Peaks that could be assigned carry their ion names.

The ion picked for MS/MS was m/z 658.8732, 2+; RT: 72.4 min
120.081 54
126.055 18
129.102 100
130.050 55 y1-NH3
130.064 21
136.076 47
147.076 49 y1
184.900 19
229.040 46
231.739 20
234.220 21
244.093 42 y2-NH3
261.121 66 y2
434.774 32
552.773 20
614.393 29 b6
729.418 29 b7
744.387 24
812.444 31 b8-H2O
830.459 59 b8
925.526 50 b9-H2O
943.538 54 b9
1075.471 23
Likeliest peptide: KTSIAIDTIINQ
Confidence: high
PTMs: none | Error: -2.2 ppm | Matched intensity: 51% | From protein: ATP synthase F(1) complex subunit alpha, mitochondrial (ATP5F1A, P25705) | Measured neutral mass: 1315.732 Da | Residues the ladder does not order: K1-I6

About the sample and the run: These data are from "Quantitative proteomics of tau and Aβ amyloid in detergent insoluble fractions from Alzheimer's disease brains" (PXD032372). Sample: Homo sapiens. Sample conditions: material: frontal cortex; clinical group: Alzheimer's disease. enzyme=Lys-N. Acquisition: HCD on Orbitrap Eclipse.